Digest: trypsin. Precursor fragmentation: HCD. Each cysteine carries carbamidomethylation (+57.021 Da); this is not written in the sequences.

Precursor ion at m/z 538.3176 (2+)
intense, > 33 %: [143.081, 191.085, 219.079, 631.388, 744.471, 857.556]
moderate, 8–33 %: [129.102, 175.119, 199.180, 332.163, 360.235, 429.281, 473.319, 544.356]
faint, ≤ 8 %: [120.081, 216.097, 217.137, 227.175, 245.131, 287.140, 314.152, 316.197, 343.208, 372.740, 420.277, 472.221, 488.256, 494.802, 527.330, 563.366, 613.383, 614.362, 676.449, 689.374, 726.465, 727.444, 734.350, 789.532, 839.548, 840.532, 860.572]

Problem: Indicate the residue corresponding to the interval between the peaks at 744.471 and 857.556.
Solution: Between the peaks lies a gap of 113.085, matching leucine or isoleucine (L/I), for which the residue mass is 113.084.

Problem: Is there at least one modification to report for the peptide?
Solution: No reportable modification.

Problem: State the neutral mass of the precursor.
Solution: (m/z − 1.00728) × 2 = 1074.621 Da.

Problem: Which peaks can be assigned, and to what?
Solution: 175.119 -> y(1); 360.235 -> y(3); 473.319 -> y(4); 544.356 -> y(5); 631.388 -> y(6); 316.197 -> y(6)++; 744.471 -> y(7); 372.740 -> y(7)++; 857.556 -> y(8); 429.281 -> y(8)++; 494.802 -> y(9)++; 219.079 -> b(2); 332.163 -> b(3); 343.208 -> y(3)-NH3; 527.330 -> y(5)-NH3; 613.383 -> y(6)-H2O; 614.362 -> y(6)-NH3; 726.465 -> y(7)-H2O; 727.444 -> y(7)-NH3; 839.548 -> y(8)-H2O; 840.532 -> y(8)-NH3; 420.277 -> y(8)-H2O++; 314.152 -> b(3)-H2O; 191.085 -> a(2); 199.180 -> internal LL-CO; 217.137 -> internal ML-CO; 227.175 -> internal LL; 245.131 -> internal ML

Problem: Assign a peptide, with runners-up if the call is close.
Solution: SMLLSAIGKR
Confidence in the match: 99%

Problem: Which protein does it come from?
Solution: ATP-binding cassette sub-family F member 2 (ABCF2, Q9UG63), residues 125 to 134.

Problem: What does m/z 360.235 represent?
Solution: The peak at m/z 360.235 is y(3): the last 3 residues (GKR), charge 1+.

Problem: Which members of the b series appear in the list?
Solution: b2 and b3.